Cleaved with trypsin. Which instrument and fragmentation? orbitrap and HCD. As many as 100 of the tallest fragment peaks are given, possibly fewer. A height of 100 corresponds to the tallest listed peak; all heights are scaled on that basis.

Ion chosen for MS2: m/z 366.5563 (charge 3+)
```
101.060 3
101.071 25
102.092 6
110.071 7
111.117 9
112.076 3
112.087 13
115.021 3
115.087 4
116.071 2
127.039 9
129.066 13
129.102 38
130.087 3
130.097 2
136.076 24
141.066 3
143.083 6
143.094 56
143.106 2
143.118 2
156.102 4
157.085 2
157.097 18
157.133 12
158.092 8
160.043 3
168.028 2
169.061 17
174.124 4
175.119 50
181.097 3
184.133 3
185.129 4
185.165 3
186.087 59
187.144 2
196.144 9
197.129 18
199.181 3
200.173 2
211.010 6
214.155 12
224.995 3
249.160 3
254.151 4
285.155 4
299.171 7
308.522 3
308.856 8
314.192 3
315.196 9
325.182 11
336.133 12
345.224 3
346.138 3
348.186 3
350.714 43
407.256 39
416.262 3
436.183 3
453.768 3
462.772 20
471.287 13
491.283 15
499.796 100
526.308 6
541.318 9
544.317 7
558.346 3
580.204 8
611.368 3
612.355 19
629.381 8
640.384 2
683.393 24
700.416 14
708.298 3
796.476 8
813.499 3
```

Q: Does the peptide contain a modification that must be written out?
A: No, there is none to report.

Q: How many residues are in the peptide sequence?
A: Length: 10 residues.

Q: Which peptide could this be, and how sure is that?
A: VGQIAANIRR
Conf.: almost certain

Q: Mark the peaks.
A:
- 175.119: y1
- 558.346: y4
- 629.381: y5
- 315.196: y5²⁺
- 700.416: y6
- 350.714: y6²⁺
- 813.499: y7
- 407.256: y7²⁺
- 471.287: y8²⁺
- 499.796: y9²⁺
- 157.097: b2
- 285.155: b3
- 158.092: y1-NH3
- 314.192: y2-NH3
- 541.318: y4-NH3
- 612.355: y5-NH3
- 683.393: y6-NH3
- 796.476: y7-NH3
- 462.772: y8-NH3²⁺
- 491.283: y9-NH3²⁺
- 129.102: a2
- 115.087: internal AA-CO
- 143.083: internal AA
- 157.133: internal IA-CO
- 185.129: internal IA
- 186.087: internal GQ
- 299.171: internal GQI
- 101.071: imm. Q
- 112.087: imm. R-NH3

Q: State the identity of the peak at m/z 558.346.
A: Ion y4 is the peak at m/z 558.346: the last 4 residues (NIRR), charge 1+.